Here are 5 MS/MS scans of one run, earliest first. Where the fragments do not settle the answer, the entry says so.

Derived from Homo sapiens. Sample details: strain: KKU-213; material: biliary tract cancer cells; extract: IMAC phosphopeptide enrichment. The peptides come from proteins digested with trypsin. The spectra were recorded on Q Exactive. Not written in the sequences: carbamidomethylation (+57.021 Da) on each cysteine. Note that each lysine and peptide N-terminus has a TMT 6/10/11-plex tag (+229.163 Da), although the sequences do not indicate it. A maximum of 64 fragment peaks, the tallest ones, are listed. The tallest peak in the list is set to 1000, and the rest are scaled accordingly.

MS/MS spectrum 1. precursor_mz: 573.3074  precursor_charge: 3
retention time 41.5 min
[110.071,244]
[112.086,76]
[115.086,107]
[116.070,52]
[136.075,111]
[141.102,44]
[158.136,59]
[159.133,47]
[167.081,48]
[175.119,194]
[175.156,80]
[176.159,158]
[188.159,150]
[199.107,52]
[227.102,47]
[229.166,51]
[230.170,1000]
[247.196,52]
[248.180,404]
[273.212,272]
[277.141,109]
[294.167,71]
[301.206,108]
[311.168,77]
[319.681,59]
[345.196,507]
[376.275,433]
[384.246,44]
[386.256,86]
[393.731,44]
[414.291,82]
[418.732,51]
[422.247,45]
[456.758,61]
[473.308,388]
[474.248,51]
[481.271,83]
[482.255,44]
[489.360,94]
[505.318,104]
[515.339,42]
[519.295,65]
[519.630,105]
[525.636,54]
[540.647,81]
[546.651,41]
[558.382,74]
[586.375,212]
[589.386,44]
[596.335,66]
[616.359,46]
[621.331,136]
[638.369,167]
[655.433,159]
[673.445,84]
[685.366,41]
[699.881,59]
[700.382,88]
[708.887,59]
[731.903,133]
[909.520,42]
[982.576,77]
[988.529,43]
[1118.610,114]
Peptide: DHRPET[+79.9663]PSIK, probability 0.98
Precursor mass error: +2.2 ppm | Share of listed intensity explained: 42% | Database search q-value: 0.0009 | From protein: PH and SEC7 domain-containing protein 3 (PSD3, Q9NYI0) | Residues: 1035-1044 | Taxon: Homo sapiens | Neutral mass: 1716.900 Da
Assignments:
[110.071,244] Imm-H
[112.086,76] Imm-R-NH3
[115.086,107] n/a
[116.070,52] n/a
[136.075,111] n/a
[141.102,44] n/a
[158.136,59] n/a
[159.133,47] n/a
[167.081,48] n/a
[175.119,194] n/a
[175.156,80] n/a
[176.159,158] n/a
[188.159,150] n/a
[199.107,52] n/a
[227.102,47] n/a
[229.166,51] n/a
[230.170,1000] tag ion
[247.196,52] n/a
[248.180,404] n/a
[273.212,272] n/a
[277.141,109] n/a
[294.167,71] n/a
[301.206,108] n/a
[311.168,77] b3-NH3^2+
[319.681,59] b3^2+
[345.196,507] b1
[376.275,433] y1
[384.246,44] n/a
[386.256,86] n/a
[393.731,44] n/a
[414.291,82] n/a
[418.732,51] y5-H2O^2+
[422.247,45] n/a
[456.758,61] n/a
[473.308,388] n/a
[474.248,51] b6-H3PO4^2+
[481.271,83] n/a
[482.255,44] b2
[489.360,94] y2
[505.318,104] n/a
[515.339,42] n/a
[519.295,65] n/a
[519.630,105] n/a
[525.636,54] n/a
[540.647,81] parent-H3PO4^3+
[546.651,41] n/a
[558.382,74] y3-H2O
[586.375,212] n/a
[589.386,44] n/a
[596.335,66] n/a
[616.359,46] n/a
[621.331,136] b3-NH3
[638.369,167] n/a
[655.433,159] y4-H2O
[673.445,84] y4
[685.366,41] n/a
[699.881,59] n/a
[700.382,88] n/a
[708.887,59] n/a
[731.903,133] n/a
[909.520,42] n/a
[982.576,77] y7-H3PO4
[988.529,43] n/a
[1118.610,114] n/a

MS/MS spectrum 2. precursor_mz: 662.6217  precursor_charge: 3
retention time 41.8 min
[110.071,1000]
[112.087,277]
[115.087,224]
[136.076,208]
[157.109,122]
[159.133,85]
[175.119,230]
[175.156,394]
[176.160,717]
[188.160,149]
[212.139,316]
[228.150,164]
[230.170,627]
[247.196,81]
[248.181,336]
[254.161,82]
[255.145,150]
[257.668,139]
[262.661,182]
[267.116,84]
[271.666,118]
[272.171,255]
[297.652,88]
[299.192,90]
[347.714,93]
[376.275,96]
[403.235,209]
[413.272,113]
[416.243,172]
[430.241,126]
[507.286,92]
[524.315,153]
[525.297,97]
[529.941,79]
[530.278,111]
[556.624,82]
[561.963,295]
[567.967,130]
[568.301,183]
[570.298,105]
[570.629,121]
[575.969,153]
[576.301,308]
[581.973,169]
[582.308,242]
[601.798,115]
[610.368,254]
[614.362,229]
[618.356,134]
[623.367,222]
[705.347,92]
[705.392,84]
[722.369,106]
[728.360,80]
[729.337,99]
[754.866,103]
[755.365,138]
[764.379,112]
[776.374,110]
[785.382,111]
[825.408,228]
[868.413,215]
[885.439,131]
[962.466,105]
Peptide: S[+79.9663]RS[+79.9663]PM[+15.9949]HYMYRPR, probability 0.85
Precursor mass error: +1.4 ppm | Share of listed intensity explained: 31% | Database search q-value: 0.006 | From protein: Zinc finger protein 638 (ZNF638, Q14966) | Residues: 508-519 | Taxon: Homo sapiens | Neutral mass: 1984.843 Da
Assignments:
[110.071,1000] Imm-H
[112.087,277] Imm-R-NH3
[115.087,224] n/a
[136.076,208] Imm-Y
[157.109,122] y1-H2O
[159.133,85] n/a
[175.119,230] y1
[175.156,394] n/a
[176.160,717] n/a
[188.160,149] n/a
[212.139,316] n/a
[228.150,164] b2-H3PO4^2+
[230.170,627] tag ion
[247.196,81] n/a
[248.181,336] n/a
[254.161,82] y2-H2O
[255.145,150] y2-NH3
[257.668,139] n/a
[262.661,182] n/a
[267.116,84] n/a
[271.666,118] n/a
[272.171,255] y2
[297.652,88] n/a
[299.192,90] n/a
[347.714,93] n/a
[376.275,96] n/a
[403.235,209] n/a
[413.272,113] n/a
[416.243,172] n/a
[430.241,126] n/a
[507.286,92] n/a
[524.315,153] n/a
[525.297,97] n/a
[529.941,79] n/a
[530.278,111] n/a
[556.624,82] n/a
[561.963,295] n/a
[567.967,130] n/a
[568.301,183] n/a
[570.298,105] n/a
[570.629,121] n/a
[575.969,153] n/a
[576.301,308] n/a
[581.973,169] n/a
[582.308,242] n/a
[601.798,115] n/a
[610.368,254] n/a
[614.362,229] n/a
[618.356,134] n/a
[623.367,222] n/a
[705.347,92] y5-NH3
[705.392,84] n/a
[722.369,106] y5
[728.360,80] n/a
[729.337,99] n/a
[754.866,103] n/a
[755.365,138] n/a
[764.379,112] n/a
[776.374,110] n/a
[785.382,111] n/a
[825.408,228] n/a
[868.413,215] y6-NH3
[885.439,131] y6
[962.466,105] n/a

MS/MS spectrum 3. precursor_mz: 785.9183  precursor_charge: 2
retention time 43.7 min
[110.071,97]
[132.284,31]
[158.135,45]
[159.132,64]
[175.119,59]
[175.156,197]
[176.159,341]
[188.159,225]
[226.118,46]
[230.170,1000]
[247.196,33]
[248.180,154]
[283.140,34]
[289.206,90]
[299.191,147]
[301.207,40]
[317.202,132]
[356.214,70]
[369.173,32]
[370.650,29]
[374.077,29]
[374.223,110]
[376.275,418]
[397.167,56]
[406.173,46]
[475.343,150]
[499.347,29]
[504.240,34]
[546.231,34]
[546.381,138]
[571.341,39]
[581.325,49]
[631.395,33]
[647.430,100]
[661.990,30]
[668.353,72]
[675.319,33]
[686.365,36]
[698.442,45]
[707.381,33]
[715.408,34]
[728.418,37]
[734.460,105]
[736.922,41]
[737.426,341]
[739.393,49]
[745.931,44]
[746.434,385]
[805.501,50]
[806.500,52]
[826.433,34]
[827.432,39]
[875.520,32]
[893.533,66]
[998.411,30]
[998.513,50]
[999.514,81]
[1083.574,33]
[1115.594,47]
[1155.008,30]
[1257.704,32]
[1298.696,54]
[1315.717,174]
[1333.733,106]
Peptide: SGPQS[+79.9663]ASTAVK, probability 0.60; S[+79.9663]GPQSASTAVK, probability 0.35
The peaks do not settle the modification site.
From protein: Death-inducer obliterator 1 (DIDO1, Q9BTC0) | Residues: 123-133 | Taxon: Homo sapiens | Neutral mass: 1569.822 Da
Assignments (first sequence):
[110.071,97] n/a
[132.284,31] n/a
[158.135,45] n/a
[159.132,64] n/a
[175.119,59] n/a
[175.156,197] n/a
[176.159,341] n/a
[188.159,225] n/a
[226.118,46] n/a
[230.170,1000] tag ion
[247.196,33] n/a
[248.180,154] n/a
[283.140,34] internal-GPQ
[289.206,90] a1
[299.191,147] n/a
[301.207,40] n/a
[317.202,132] b1
[356.214,70] b2-H2O
[369.173,32] n/a
[370.650,29] n/a
[374.077,29] n/a
[374.223,110] b2
[376.275,418] y1
[397.167,56] n/a
[406.173,46] n/a
[475.343,150] y2
[499.347,29] n/a
[504.240,34] n/a
[546.231,34] n/a
[546.381,138] y3
[571.341,39] n/a
[581.325,49] b4-H2O
[631.395,33] n/a
[647.430,100] y4
[661.990,30] n/a
[668.353,72] b5-H3PO4
[675.319,33] n/a
[686.365,36] n/a
[698.442,45] n/a
[707.381,33] n/a
[715.408,34] n/a
[728.418,37] n/a
[734.460,105] y5
[736.922,41] parent-H3PO4^2+
[737.426,341] n/a
[739.393,49] b6-H3PO4
[745.931,44] n/a
[746.434,385] n/a
[805.501,50] y6
[806.500,52] y6 isotope
[826.433,34] n/a
[827.432,39] n/a
[875.520,32] n/a
[893.533,66] n/a
[998.411,30] n/a
[998.513,50] b9-H3PO4
[999.514,81] n/a
[1083.574,33] n/a
[1115.594,47] n/a
[1155.008,30] n/a
[1257.704,32] n/a
[1298.696,54] n/a
[1315.717,174] n/a
[1333.733,106] n/a

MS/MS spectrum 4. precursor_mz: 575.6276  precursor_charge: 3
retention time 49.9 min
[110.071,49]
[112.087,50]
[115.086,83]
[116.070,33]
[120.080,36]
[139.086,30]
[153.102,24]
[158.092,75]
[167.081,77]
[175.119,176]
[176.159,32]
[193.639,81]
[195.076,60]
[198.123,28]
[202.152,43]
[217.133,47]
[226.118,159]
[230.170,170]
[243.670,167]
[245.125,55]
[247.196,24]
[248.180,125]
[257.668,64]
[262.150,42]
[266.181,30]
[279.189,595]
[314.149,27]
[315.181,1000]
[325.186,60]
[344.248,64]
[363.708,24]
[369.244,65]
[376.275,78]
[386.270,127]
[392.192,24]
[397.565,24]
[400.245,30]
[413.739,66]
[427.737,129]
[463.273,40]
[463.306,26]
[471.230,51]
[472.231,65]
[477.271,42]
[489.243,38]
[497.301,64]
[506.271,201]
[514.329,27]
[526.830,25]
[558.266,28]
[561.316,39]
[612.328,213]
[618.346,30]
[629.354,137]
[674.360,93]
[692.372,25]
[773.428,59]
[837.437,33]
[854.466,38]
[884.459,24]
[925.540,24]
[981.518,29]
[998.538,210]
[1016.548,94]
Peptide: RQDPQVVS[+79.9663]PFSR, probability 0.99
Precursor mass error: -0.0 ppm | Share of listed intensity explained: 61% | From protein: Transcriptional repressor NF-X1 (NFX1, Q12986) | Residues: 319-330 | Taxon: Homo sapiens | Neutral mass: 1723.861 Da
Assignments:
[110.071,49] n/a
[112.087,50] Imm-R-NH3
[115.086,83] n/a
[116.070,33] n/a
[120.080,36] Imm-F
[139.086,30] n/a
[153.102,24] n/a
[158.092,75] y1-NH3
[167.081,77] n/a
[175.119,176] y1
[176.159,32] n/a
[193.639,81] b1^2+
[195.076,60] n/a
[198.123,28] internal-PQ-CO
[202.152,43] n/a
[217.133,47] n/a
[226.118,159] internal-PQ
[230.170,170] tag ion
[243.670,167] n/a
[245.125,55] y2-NH3
[247.196,24] n/a
[248.180,125] n/a
[257.668,64] b2^2+
[262.150,42] y2
[266.181,30] n/a
[279.189,595] n/a
[314.149,27] n/a
[315.181,1000] b3^2+
[325.186,60] internal-PQV
[344.248,64] n/a
[363.708,24] b4^2+
[369.244,65] n/a
[376.275,78] n/a
[386.270,127] b1
[392.192,24] y3-NH3
[397.565,24] n/a
[400.245,30] n/a
[413.739,66] n/a
[427.737,129] b5^2+
[463.273,40] n/a
[463.306,26] n/a
[471.230,51] n/a
[472.231,65] n/a
[477.271,42] b6^2+
[489.243,38] y4-NH3
[497.301,64] b2-NH3
[506.271,201] y4
[514.329,27] b2
[526.830,25] n/a
[558.266,28] n/a
[561.316,39] b8-H3PO4^2+
[612.328,213] b3-NH3
[618.346,30] n/a
[629.354,137] b3
[674.360,93] y6-H3PO4
[692.372,25] n/a
[773.428,59] y7-H3PO4
[837.437,33] b5-NH3
[854.466,38] b5
[884.459,24] n/a
[925.540,24] n/a
[981.518,29] n/a
[998.538,210] y9-H3PO4
[1016.548,94] n/a

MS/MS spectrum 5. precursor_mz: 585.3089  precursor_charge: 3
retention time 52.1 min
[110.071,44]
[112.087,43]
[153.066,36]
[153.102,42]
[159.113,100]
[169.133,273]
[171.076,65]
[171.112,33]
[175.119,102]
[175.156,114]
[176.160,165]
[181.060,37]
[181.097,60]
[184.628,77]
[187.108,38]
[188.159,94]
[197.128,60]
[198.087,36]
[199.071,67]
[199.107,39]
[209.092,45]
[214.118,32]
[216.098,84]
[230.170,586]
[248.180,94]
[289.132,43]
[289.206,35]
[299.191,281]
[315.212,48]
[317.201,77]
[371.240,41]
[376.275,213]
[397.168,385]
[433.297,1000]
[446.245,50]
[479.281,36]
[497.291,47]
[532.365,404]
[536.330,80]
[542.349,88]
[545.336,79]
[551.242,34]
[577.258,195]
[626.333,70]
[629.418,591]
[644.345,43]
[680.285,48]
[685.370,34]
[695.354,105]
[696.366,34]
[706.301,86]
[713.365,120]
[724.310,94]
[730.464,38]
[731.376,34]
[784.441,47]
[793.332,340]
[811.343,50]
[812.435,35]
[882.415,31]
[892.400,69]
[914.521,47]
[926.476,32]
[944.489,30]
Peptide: S[+79.9663]PTESVNTPVGK, probability 0.98
Precursor mass error: -0.9 ppm | Share of listed intensity explained: 69% | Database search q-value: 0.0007 | From protein: MAP kinase-activating death domain protein (MADD, Q8WXG6) | Residues: 1059-1070 | Taxon: Homo sapiens | Neutral mass: 1752.905 Da
Assignments:
[110.071,44] n/a
[112.087,43] n/a
[153.066,36] n/a
[153.102,42] n/a
[159.113,100] internal-SV-CO
[169.133,273] internal-PV-CO
[171.076,65] n/a
[171.112,33] internal-PT-CO
[175.119,102] n/a
[175.156,114] n/a
[176.160,165] n/a
[181.060,37] n/a
[181.097,60] internal-PT-H2O
[184.628,77] n/a
[187.108,38] internal-SV
[188.159,94] n/a
[197.128,60] internal-PV
[198.087,36] internal-NT-H2O
[199.071,67] n/a
[199.107,39] internal-PT
[209.092,45] n/a
[214.118,32] internal-VN
[216.098,84] internal-NT
[230.170,586] tag ion
[248.180,94] n/a
[289.132,43] n/a
[289.206,35] n/a
[299.191,281] n/a
[315.212,48] y4^2+
[317.201,77] n/a
[371.240,41] n/a
[376.275,213] y1
[397.168,385] b1
[433.297,1000] y2
[446.245,50] n/a
[479.281,36] n/a
[497.291,47] b3-H3PO4
[532.365,404] y3
[536.330,80] n/a
[542.349,88] n/a
[545.336,79] n/a
[551.242,34] n/a
[577.258,195] b3-H2O
[626.333,70] b4-H3PO4
[629.418,591] y4
[644.345,43] n/a
[680.285,48] n/a
[685.370,34] n/a
[695.354,105] n/a
[696.366,34] n/a
[706.301,86] b4-H2O
[713.365,120] b5-H3PO4
[724.310,94] b4
[730.464,38] y5
[731.376,34] n/a
[784.441,47] n/a
[793.332,340] b5-H2O
[811.343,50] b5
[812.435,35] b6-H3PO4
[882.415,31] n/a
[892.400,69] b6-H2O
[914.521,47] n/a
[926.476,32] b7-H3PO4
[944.489,30] n/a